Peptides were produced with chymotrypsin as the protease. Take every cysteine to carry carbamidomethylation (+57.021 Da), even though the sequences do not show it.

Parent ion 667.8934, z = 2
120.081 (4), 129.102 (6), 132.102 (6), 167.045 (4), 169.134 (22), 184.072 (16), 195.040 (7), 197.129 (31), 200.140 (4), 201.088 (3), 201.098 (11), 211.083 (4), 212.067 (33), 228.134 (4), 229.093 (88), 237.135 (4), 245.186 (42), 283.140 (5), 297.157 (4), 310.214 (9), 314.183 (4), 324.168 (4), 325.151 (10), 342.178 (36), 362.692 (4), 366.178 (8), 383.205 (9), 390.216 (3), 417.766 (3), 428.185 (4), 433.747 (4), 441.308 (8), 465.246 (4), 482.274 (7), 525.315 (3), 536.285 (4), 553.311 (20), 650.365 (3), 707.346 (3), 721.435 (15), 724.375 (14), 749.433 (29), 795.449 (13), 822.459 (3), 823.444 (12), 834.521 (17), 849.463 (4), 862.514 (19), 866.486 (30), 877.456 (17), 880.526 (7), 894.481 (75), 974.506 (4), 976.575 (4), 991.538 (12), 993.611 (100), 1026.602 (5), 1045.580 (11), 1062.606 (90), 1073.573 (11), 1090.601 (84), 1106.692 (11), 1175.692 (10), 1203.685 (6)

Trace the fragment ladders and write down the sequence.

Precursor m/z 667.8934 at 2+ works out to 1333.772 Da neutral mass.

y ions read from the C-terminal end; the starting point is water plus a proton (19.018):
y1 132.102: +113.084 = L/I
y2 245.186: +113.084 = L/I
y4 441.308: +196.122 = a gap consistent with P + V
y ion 993.611: +552.303 = a gap (residues unknown)
y ion 1106.692: +113.081 = L/I
Difference between MH+ and the last y ion: 228.09 = a gap consistent with M + P, or N + N

Series: b; read from: N-terminus; start: a proton (1.007):
b2 229.093: +228.086 = a gap consistent with M + P, or N + N
b3 342.178: +113.085 = L/I
b ion 724.375: +382.197 = a gap (residues unknown)
b ion 823.444: +99.069 = V
b ion 894.481: +71.037 = A
b ion 991.538: +97.057 = P
b ion 1090.601: +99.063 = V
b ion 1203.685: +113.084 = L/I
The whole peptide (MH+ - H2O) lies 113.08 above the last b ion, matching L/I

The steps fix <gap 228.086>L<gap 382.197>VAPVLL, where a mass stands for residues that they leave open. I and L are not distinguished.

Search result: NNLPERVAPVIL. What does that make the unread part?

- NN: calculated 228.086, observed 228.086
- PER: calculated 382.196, observed 382.197
The whole peptide comes to 1333.772 Da, against 1333.772 measured.

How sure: 0.99
What each peak is: 132.102 (y1); 245.186 (y2); 441.308 (y4); 993.611 (y9); 1106.692 (y10); 229.093 (b2); 342.178 (b3); 724.375 (b6); 362.692 (b6++); 823.444 (b7); 894.481 (b8); 991.538 (b9); 1090.601 (b10); 1203.685 (b11); 211.083 (b2-H2O); 212.067 (b2-NH3); 324.168 (b3-H2O); 325.151 (b3-NH3); 707.346 (b6-NH3); 877.456 (b8-NH3); 974.506 (b9-NH3); 1073.573 (b10-NH3); 201.098 (a2); 314.183 (a3); 795.449 (a7); 866.486 (a8); 1062.606 (a10); 1175.692 (a11); 169.134 (internal-PV-CO); 197.129 (internal-PV); 200.140 (internal-NL-CO); 228.134 (internal-NL); 310.214 (internal-PVI); 383.205 (internal-PER); 482.274 (internal-PERV); 553.311 (internal-PERVA); 650.365 (internal-PERVAP)